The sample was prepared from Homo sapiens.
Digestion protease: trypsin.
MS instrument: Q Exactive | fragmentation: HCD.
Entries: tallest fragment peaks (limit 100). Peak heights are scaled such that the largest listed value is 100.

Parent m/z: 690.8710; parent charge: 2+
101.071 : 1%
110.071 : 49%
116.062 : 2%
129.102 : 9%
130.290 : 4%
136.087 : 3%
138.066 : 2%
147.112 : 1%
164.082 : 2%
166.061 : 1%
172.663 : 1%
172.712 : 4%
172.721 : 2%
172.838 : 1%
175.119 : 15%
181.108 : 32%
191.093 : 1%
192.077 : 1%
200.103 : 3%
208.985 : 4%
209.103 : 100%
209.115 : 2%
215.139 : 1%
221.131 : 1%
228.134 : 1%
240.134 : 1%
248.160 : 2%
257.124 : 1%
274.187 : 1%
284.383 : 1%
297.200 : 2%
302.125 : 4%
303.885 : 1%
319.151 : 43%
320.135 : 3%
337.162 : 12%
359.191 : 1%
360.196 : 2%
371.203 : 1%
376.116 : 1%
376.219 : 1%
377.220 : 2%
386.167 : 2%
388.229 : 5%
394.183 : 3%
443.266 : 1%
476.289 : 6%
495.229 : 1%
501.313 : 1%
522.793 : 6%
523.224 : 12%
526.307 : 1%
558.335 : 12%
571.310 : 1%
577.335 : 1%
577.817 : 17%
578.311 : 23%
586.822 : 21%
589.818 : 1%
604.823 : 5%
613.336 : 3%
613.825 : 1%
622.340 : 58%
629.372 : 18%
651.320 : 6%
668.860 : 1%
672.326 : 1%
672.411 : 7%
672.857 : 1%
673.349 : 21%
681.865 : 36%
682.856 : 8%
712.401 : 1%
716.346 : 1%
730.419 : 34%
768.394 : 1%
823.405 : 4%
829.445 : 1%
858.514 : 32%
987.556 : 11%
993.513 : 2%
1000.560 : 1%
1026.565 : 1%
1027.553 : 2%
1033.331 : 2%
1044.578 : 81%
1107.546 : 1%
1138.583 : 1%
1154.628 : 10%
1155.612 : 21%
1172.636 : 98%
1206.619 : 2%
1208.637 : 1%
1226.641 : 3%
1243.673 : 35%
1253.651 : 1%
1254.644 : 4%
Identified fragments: [(209.103, "b2"), (1172.636, "y11"), (1044.578, "y10"), (622.340, "y12(2+)"), (110.071, "immonium H"), (319.151, "b3-H2O"), (681.865, "precursor-H2O(2+)"), (1243.673, "y12"), (730.419, "y7"), (181.108, "a2"), (858.514, "y8"), (578.311, "y11-NH3(2+)"), (1155.612, "y11-NH3"), (586.822, "y11(2+)"), (629.372, "y6"), (577.817, "y11-H2O(2+)"), (175.119, "y1"), (337.162, "b3"), (523.224, "b5"), (558.335, "y5"), (987.556, "y9"), (1154.628, "y11-H2O"), (522.793, "y10(2+)"), (651.320, "b6"), (388.229, "y3"), (823.405, "b8"), (320.135, "b3-NH3"), (394.183, "b4"), (200.103, "int(AQ)"), (613.336, "y12-H2O(2+)"), (1226.641, "y12-NH3"), (993.513, "b10"), (1206.619, "b12"), (1027.553, "y10-NH3"), (386.167, "int(AQGE)"), (274.187, "y2"), (495.229, "a5"), (613.825, "y12-NH3(2+)"), (359.191, "int(EKT)"), (1107.546, "b11"), (371.203, "y3-NH3"), (257.124, "int(AQG)"), (1026.565, "y10-H2O"), (501.313, "y4"), (228.134, "int(IN)"), (191.093, "b2-H2O"), (101.071, "immonium Q")]
Sequence: HAQGEKTAGINVR
Probability: 99%
Alternatives: nothing close
Mods: none
Monoisotopic mass: 1379.7270 Da
Precursor error: +0.4 ppm
Matched intensity: 87%
Bonds covered: 12 of 12
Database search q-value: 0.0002
From protein: T-complex protein 1 subunit delta (CCT4, P50991)
Residues: 484-496
Protein's organism: Homo sapiens